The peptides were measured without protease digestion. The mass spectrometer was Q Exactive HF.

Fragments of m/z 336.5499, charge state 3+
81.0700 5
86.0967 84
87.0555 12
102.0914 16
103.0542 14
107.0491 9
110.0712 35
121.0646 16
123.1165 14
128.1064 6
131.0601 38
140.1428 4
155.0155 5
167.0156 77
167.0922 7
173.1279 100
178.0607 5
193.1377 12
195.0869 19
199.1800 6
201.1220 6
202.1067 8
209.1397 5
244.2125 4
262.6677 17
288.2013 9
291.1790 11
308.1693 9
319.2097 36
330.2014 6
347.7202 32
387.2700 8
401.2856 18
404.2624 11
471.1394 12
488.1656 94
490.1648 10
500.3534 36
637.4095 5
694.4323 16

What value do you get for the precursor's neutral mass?
Multiplying (m/z − 1.00728) by 3 gives a neutral mass of 1006.628 Da.

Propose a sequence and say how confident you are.
SLLGHVIRL 90%

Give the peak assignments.
288.20 = y2, 401.29 = y3, 500.35 = y4, 637.41 = y5, 319.21 = y5++, 694.43 = y6, 347.72 = y6++, 404.26 = y7++, 201.12 = b2, 173.13 = a2, 167.09 = internal GH-CO, 195.09 = internal GH, 308.17 = internal LGH, 86.10 = imm L/I, 110.07 = imm H

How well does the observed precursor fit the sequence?
m/z (calc) = 336.5502; error = -0.9 ppm.

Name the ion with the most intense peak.
m/z 173.1279 is a2: the first 2 residues (SL), charge 1+, minus CO.

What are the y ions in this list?
y2, y3, y4, y5, y6 and y7.

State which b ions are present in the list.
b2.